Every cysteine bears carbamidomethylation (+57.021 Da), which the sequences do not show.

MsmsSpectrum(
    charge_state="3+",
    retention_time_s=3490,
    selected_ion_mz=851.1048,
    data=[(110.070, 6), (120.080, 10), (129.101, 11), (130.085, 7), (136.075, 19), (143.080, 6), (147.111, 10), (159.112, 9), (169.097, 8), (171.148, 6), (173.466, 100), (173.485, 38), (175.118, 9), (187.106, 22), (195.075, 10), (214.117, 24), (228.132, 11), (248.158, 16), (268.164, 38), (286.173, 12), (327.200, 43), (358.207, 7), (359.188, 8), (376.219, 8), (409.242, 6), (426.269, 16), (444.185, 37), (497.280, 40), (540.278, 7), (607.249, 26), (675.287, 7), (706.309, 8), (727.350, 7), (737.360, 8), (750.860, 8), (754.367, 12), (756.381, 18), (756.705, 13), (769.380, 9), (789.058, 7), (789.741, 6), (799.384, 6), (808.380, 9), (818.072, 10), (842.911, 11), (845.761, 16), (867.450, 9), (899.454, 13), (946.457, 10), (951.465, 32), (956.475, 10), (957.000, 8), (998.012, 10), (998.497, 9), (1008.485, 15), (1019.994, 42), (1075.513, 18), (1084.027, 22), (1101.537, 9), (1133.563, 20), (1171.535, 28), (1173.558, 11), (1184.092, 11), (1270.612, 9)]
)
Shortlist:
  VSVVQHSERPSPSFFLNTYQTK [99%]
Modified residues: none
Formula: C115H175N31O35
Calculated mass: 2550.2867 Da
Intensity explained: 48%
Backbone bonds with an ion: 13 of 21
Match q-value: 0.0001
Taxon: Labeo rohita
Measured neutral mass: 2550.293 Da
Peak assignments: {"110.070": "imm(H)", "120.080": "imm(F)", "129.101": "y1-H2O", "130.085": "y1-NH3", "136.075": "imm(Y)", "147.111": "y1", "159.112": "a2", "169.097": "b2-H2O", "187.106": "b2", "228.132": "internal VQ", "248.158": "y2", "268.164": "b3-H2O", "286.173": "b3", "327.200": "internal VVQ", "358.207": "y3-H2O", "359.188": "y3-NH3", "376.219": "y3", "754.367": "y6", "756.381": "y13-H2O^2+", "769.380": "b14^2+", "789.058": "y20^3+", "818.072": "y21^3+", "842.911": "b15^2+", "867.450": "y7", "899.454": "b16^2+", "951.465": "y16^2+", "956.475": "b17^2+", "998.497": "b18-NH3^2+", "1019.994": "y17^2+", "1075.513": "y18-NH3^2+", "1084.027": "y18^2+", "1133.563": "y19^2+"}

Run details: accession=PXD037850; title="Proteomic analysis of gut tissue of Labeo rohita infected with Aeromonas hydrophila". Species: Labeo rohita. Recorded for this sample: material: intestine tissue; treatment: vehicle (PBS injection); time: 48 hours post infection. Proteins were cut into peptides with trypsin. Recorded with HCD fragmentation (instrument: Orbitrap Fusion).